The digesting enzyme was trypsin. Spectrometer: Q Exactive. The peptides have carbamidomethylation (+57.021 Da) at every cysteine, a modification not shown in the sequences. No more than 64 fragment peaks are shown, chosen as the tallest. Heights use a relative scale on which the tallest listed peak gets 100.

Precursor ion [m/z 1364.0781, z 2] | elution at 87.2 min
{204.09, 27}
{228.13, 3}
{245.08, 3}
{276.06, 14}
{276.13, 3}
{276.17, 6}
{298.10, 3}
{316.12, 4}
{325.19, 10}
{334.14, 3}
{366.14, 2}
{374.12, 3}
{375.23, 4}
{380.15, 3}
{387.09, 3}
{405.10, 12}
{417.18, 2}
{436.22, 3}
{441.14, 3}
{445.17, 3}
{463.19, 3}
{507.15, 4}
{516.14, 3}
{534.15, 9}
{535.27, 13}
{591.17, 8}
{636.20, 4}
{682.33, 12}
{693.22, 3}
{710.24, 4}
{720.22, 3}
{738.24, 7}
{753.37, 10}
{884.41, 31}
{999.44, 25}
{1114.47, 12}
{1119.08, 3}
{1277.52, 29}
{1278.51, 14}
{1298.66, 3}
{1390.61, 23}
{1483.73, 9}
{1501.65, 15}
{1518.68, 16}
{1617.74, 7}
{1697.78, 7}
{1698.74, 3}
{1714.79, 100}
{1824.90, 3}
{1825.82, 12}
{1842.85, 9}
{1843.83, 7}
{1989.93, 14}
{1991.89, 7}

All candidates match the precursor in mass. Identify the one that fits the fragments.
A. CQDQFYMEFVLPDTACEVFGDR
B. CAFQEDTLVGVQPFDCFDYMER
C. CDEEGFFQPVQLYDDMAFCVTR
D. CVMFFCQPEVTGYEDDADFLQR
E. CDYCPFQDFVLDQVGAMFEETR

Final answer: C, CDEEGFFQPVQLYDDMAFCVTR. Looking at matched b and y ions, we get 0 for A, 0 for B, 20 for C, 0 for D and 2 for E.

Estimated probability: 0.99
Fragment ions: 1714.79: y14, 884.41: y7, 1277.52: y10, 999.44: y8, 1390.61: y11, 1518.68: y12, 1501.65: y12-NH3, 1989.93: y16, 276.06: b2, 535.27: y4, 1114.47: y9, 405.10: b3, 1825.82: y15-NH3, 682.33: y5, 325.19: internal QPV, 753.37: y6, 534.15: b4, 1842.85: y15, 591.17: b5, 738.24: b6, 1697.78: y14-NH3, 1617.74: y13, 276.17: y2, 316.12: internal EEG, 710.24: a6, 375.23: y3, 276.13: internal FQ, 334.14: internal EGF, 374.12: internal DEE, 720.22: b6-H2O, 298.10: internal EEG-H2O, 228.13: internal VQ, 245.08: internal DE, 516.14: b4-H2O, 387.09: b3-H2O